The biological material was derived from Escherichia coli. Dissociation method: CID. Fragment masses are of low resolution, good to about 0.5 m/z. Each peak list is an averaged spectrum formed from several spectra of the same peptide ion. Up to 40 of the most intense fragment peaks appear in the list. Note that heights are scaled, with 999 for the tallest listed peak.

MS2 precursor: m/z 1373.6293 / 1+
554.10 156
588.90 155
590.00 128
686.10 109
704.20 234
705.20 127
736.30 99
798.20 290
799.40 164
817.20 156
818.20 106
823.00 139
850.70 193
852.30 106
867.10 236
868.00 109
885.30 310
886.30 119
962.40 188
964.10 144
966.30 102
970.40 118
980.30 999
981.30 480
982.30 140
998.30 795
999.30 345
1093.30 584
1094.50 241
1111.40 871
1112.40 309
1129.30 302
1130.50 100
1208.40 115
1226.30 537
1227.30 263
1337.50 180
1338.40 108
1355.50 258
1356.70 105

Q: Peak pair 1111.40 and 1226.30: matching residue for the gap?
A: The separation is 114.90, consistent with aspartate (D) at residue mass 115.03.

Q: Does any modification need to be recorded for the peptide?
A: The answer is no.

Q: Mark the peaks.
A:
* 852.30 = y7
* 966.30 = y9
* 1129.30 = y10
* 798.20 = b7
* 885.30 = b8
* 998.30 = b9
* 1111.40 = b10
* 1226.30 = b11
* 980.30 = b9-H2O
* 1093.30 = b10-H2O
* 1208.40 = b11-H2O
* 970.40 = a9
* 1355.50 = p-H2O
* 886.30 = b8 iso1
* 981.30 = b9-H2O iso1
* 999.30 = b9 iso1
* 1094.50 = b10-H2O iso1
* 1112.40 = b10 iso1
* 1130.50 = y10 iso1
* 1227.30 = b11 iso1

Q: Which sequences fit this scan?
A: MIYGGFESIIDE (firm, 99%)

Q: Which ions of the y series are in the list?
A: y7, y9 and y10.

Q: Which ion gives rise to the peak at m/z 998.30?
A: Identity of m/z 998.30: b9 - the first 9 residues (MIYGGFESI), charge 1+.

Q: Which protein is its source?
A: Uncharacterized protein YbaA (ybaA, P0AAQ6), residues 106 to 117.

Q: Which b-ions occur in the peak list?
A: b7, b8, b9, b10 and b11.